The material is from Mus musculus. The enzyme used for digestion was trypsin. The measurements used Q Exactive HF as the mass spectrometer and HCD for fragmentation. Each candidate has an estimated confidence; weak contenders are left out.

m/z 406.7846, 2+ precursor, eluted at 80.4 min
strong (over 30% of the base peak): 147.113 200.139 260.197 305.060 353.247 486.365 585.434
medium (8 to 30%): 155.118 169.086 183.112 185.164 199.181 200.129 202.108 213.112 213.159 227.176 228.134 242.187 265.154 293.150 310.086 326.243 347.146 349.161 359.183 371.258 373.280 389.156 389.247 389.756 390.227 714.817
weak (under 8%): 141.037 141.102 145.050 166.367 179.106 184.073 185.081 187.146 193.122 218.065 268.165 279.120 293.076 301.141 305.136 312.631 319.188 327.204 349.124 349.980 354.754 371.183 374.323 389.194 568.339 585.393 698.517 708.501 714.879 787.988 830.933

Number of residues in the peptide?
Length: 7 residues.

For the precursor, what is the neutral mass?
Applying (m/z − 1.00728) × 2 yields 811.555 Da.

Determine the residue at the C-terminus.
It is lysine (K).

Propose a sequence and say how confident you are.
NLVLILK, near certain

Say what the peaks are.
200.139 a2 | 585.434 y5 | 486.365 y4 | 260.197 y2 | 147.113 y1 | 326.243 LVL internal | 373.280 y3 | 228.134 b2 | 242.187 y2-H2O | 698.517 y6 | 327.204 b3

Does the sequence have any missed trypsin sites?
None present.

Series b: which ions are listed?
b2 and b3.

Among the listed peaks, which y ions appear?
y1, y2, y3, y4, y5 and y6.

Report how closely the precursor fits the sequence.
Theory gives m/z 406.7838; the error is then +1.9 ppm.